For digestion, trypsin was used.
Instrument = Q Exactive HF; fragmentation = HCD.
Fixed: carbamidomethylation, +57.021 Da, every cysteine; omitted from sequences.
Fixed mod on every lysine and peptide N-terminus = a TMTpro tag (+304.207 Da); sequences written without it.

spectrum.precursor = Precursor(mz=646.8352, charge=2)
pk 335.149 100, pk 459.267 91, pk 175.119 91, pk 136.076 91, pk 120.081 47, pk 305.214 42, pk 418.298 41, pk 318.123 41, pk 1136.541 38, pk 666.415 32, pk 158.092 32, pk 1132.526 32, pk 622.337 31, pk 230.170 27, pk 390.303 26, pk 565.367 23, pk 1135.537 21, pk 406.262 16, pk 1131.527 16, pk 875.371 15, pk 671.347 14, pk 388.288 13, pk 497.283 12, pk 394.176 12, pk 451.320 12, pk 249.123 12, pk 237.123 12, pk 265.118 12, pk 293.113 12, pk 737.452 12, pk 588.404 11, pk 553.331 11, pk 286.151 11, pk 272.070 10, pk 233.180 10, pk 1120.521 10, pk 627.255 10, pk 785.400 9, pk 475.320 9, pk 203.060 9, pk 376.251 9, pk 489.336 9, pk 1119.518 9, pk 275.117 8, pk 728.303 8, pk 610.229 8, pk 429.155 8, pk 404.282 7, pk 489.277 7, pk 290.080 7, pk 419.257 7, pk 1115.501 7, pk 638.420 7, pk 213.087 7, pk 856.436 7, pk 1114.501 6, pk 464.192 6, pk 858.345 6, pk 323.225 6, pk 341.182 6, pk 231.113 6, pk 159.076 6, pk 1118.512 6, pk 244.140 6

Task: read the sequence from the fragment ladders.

Precursor at m/z 646.8352 and 2+, hence neutral mass 1291.656 Da.

y ladder as read from the C-terminus, with water plus a proton (19.018) as the base:
y1 175.119: +156.101 = R
y2 335.149: +160.030 = C(+57.02)
y3 464.192: +129.043 = E
y4 627.255: +163.063 = Y
y5 728.303: +101.048 = T
y6 875.371: +147.068 = F
Subtract the last y ion from the whole peptide (MH+): 417.29 = L/I with the terminal +304.21

From a start of one proton (1.007), the b ions read from the N-terminal end:
b1 418.298: +417.291 = L/I with the terminal +304.21
b2 565.367: +147.069 = F
b3 666.415: +101.048 = T

The assignment is IFTYECR, and calculation gives its mass as 1291.656 Da. These steps cannot tell L from I.

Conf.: 99%
Assigned peaks:
mz,ion
120.081,F immonium
136.076,Y immonium
158.092,y1-NH3
175.119,y1
231.113,int(FT-H2O)
237.123,int(TY-CO)
249.123,int(FT)
265.118,int(TY)
272.070,int(EC-H2O)
290.080,int(EC)
293.113,int(YE)
305.214,tag ion
318.123,y2-NH3
335.149,y2
390.303,a1
418.298,b1
464.192,y3
565.367,b2
610.229,y4-NH3
627.255,y4
638.420,a3
666.415,b3
728.303,y5
858.345,y6-NH3
875.371,y6